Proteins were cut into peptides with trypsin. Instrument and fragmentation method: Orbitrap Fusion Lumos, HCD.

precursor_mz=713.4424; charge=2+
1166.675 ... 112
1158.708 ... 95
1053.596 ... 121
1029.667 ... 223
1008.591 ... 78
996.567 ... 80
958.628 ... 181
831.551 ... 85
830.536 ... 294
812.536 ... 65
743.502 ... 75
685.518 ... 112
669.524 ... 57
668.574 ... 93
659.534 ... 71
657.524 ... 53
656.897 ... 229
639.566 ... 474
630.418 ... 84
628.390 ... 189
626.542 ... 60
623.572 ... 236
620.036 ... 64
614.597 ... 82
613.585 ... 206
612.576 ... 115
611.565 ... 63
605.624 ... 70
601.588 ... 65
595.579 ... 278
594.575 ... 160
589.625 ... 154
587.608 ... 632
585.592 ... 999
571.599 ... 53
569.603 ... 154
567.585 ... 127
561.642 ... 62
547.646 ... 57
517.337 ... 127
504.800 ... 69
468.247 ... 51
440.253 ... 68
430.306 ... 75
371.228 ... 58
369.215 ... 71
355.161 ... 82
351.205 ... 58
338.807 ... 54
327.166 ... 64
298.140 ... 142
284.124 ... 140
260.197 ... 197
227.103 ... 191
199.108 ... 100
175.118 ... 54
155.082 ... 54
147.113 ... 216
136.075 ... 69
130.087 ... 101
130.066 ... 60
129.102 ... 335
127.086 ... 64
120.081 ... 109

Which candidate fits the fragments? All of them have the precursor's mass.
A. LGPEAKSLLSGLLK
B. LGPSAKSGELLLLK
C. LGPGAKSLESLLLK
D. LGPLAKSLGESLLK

Final answer: A, LGPEAKSLLSGLLK.

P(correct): 99%
Marked peaks:
y(1)-H2O	129.102
y(1)-NH3	130.087
y(1)	147.113
y(2)	260.197
internal-GPE	284.124
internal-PEA	298.140
internal-GPEA	355.161
internal-LLSG	371.228
y(4)	430.306
a(5)	440.253
b(5)	468.247
y(5)	517.337
y(12)²⁺	628.390
y(6)	630.418
y(13)²⁺	656.897
y(7)	743.502
y(8)-H2O	812.536
y(8)	830.536
y(9)	958.628
b(10)	996.567
y(10)	1029.667
b(11)	1053.596
y(11)	1158.708
b(12)	1166.675